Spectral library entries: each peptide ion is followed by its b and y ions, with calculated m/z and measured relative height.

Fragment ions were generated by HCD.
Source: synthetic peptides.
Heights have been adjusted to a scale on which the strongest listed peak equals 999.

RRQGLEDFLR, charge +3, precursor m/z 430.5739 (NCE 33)
> 157.108 40 b2^2
> 175.119 310 y1
> 221.138 20 b3^2
> 288.203 60 y2
> 306.190 30 b5^2
> 313.210 40 b2
> 370.712 90 b6^2
> 425.227 140 y7^2
> 428.225 999 b7^2
> 435.271 340 y3
> 501.759 180 b8^2
> 550.298 230 y4
> 558.301 50 b9^2
> 567.307 90 y9^2
> 679.341 250 y5
> 792.425 30 y6
> 849.446 30 y7
> 977.505 20 y8

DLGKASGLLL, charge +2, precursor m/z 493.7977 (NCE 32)
> 132.102 500 y1
> 229.118 50 b2
> 245.186 280 y2
> 315.166 10 b7^2
> 414.235 70 b4
> 485.272 120 b5
> 572.304 40 b6
> 629.325 220 b7
> 742.409 999 b8
> 758.477 170 y8
> 855.493 190 b9

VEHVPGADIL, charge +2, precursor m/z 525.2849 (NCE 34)
> 132.102 320 y1
> 229.118 30 b2
> 245.186 90 y2
> 345.682 20 b7^2
> 366.177 799 b3
> 403.196 130 b8^2
> 465.246 999 b4
> 585.324 30 y6
> 619.320 40 b6
> 690.357 80 b7
> 805.384 629 b8
> 918.468 90 b9

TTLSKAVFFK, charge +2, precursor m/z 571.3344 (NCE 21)
> 147.113 270 y1
> 203.103 450 b2
> 294.181 210 y2
> 316.187 30 b3
> 403.219 100 b4
> 413.745 40 y7^2
> 441.250 230 y3
> 470.287 999 y8^2
> 498.282 30 b9^2
> 520.811 380 y9^2
> 531.314 110 b5
> 540.318 470 y4
> 602.351 40 b6
> 611.355 340 y5
> 701.419 140 b7
> 739.450 140 y6
> 826.482 669 y7
> 848.488 180 b8
> 939.566 599 y8
> 995.556 280 b9

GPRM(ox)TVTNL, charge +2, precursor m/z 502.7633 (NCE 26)
> 132.102 150 y1
> 246.145 569 y2
> 280.136 20 b5^2
> 311.183 20 b3
> 329.671 180 b6^2
> 347.193 310 y3
> 380.195 180 b7^2
> 437.216 370 b8^2
> 458.218 30 b4
> 559.266 130 b5
> 658.334 999 b6
> 759.382 949 b7
> 850.445 20 y7
> 873.425 380 b8

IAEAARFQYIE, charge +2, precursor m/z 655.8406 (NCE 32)
> 148.060 270 y1
> 185.128 410 b2
> 261.145 290 y2
> 314.171 100 b3
> 385.208 30 b4
> 424.208 20 y3
> 444.240 140 b8^2
> 525.772 60 b9^2
> 612.346 100 b6
> 759.415 80 b7
> 855.436 100 y6
> 887.473 669 b8
> 926.473 190 y7
> 997.510 280 y8
> 1050.537 999 b9
> 1126.553 539 y9
> 1163.621 130 b10
> 1197.590 350 y10

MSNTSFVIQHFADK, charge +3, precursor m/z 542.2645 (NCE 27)
> 147.113 60 y1
> 219.080 190 b2
> 262.140 50 y2
> 309.156 20 y5^2
> 333.123 30 b3
> 333.177 60 y3
> 429.727 50 y7^2
> 434.170 30 b4
> 479.261 60 y8^2
> 480.245 90 y4
> 552.795 100 y9^2
> 596.311 260 y10^2
> 617.304 160 y5
> 646.835 270 y11^2
> 703.857 480 y12^2
> 745.363 160 y6
> 747.373 999 y13^2
> 767.339 20 b7
> 858.447 300 y7
> 957.515 150 y8
> 1104.584 110 y9
> 1191.616 90 y10
> 1292.609 10 b11

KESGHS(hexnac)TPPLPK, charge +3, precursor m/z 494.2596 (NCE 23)
> 147.113 70 y1
> 244.166 999 y2
> 258.145 20 b2
> 270.132 130 b5^2
> 276.181 70 y5^2
> 454.302 40 y4
> 465.712 40 b7^2
> 539.257 160 b5
> 551.355 480 y5
> 612.317 80 y10^2
> 652.403 90 y6
> 667.833 20 b11^2
> 676.838 180 y11^2
> 942.514 30 y7

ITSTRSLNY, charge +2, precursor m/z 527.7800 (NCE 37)
> 182.081 160 y1
> 215.139 130 b2
> 296.124 40 y2
> 559.320 40 b5
> 646.352 70 b6
> 652.341 40 y5
> 753.389 100 y6
> 759.436 60 b7
> 840.421 999 y7
> 873.479 90 b8
> 941.469 819 y8

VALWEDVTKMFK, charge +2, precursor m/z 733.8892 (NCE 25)
> 147.113 120 y1
> 171.113 300 b2
> 284.197 270 b3
> 294.181 140 y2
> 425.222 130 y3
> 470.276 120 b4
> 521.782 20 b9^2
> 553.317 70 y4
> 592.294 470 y9^2
> 599.319 110 b5
> 648.836 999 y10^2
> 654.364 130 y5
> 684.355 380 y11^2
> 714.346 60 b6
> 753.433 100 y6
> 813.414 40 b7
> 868.460 290 y7
> 914.462 30 b8
> 997.502 529 y8
> 1042.557 30 b9
> 1173.597 90 b10
> 1183.582 490 y9
> 1296.666 110 y10
> 1320.666 70 b11
> 1367.703 20 y11

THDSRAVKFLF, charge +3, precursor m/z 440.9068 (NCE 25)
> 166.086 999 y1
> 239.114 546 b2
> 279.170 196 y2
> 354.141 474 b3
> 384.193 41 b7^2
> 440.774 844 y7^2
> 448.241 257 b8^2
> 484.290 824 y8^2
> 521.775 618 b9^2
> 541.803 927 y9^2
> 578.317 546 b10^2
> 610.333 268 y10^2
> 767.379 113 b7
> 895.474 51 b8